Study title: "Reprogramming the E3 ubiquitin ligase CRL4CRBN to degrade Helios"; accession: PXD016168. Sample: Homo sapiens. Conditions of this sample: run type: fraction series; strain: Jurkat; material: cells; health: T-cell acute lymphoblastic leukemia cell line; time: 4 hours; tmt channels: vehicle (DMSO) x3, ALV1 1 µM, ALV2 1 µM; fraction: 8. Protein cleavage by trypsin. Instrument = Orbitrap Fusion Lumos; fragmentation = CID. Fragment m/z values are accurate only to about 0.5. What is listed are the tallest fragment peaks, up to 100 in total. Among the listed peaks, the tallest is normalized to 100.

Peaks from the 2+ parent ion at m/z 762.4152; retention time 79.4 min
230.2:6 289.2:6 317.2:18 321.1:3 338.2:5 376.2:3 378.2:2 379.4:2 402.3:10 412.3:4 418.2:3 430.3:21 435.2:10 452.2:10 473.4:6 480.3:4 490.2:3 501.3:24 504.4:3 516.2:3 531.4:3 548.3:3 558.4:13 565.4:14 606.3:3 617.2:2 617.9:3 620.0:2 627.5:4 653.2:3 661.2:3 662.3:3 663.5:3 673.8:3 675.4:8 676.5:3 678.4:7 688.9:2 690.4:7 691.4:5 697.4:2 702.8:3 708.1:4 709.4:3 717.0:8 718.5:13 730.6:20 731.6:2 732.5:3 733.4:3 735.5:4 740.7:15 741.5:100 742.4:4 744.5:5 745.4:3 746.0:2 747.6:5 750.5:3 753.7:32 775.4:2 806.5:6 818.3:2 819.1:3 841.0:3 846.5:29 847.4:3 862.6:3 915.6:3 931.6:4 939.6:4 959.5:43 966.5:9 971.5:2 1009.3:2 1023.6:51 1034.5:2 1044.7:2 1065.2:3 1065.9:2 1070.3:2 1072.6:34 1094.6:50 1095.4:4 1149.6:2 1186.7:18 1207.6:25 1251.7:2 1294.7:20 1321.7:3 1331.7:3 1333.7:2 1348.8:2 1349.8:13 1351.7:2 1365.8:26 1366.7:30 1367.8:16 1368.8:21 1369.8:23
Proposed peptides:
* [TMT6plex]-SLAGC[Carbamidomethyl]QIINYR (prob. 0.99)
Modifications: a TMT 6/10/11-plex tag on the N-terminus and carbamidomethylation on C5
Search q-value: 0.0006
Taxon: Homo sapiens
Peptide ends: one end was not made by the enzyme
Fragment annotation:
- a1, 289.2
- b1, 317.2
- y2, 338.2
- a2, 402.3
- b2-H2O, 412.3
- b2, 430.3
- y3-NH3, 435.2
- y3, 452.2
- a3, 473.4
- b3, 501.3
- b4, 558.4
- y4, 565.4
- y5, 678.4
- a5, 690.4
- b5, 718.5
- parent-H2O++, 753.7
- y6, 806.5
- b6, 846.5
- b6 13C, 847.4
- b7, 959.5
- y7, 966.5
- y8, 1023.6
- b8, 1072.6
- y9, 1094.6
- b9, 1186.7
- y10, 1207.6
- b10-H2O, 1331.7
- b10, 1349.8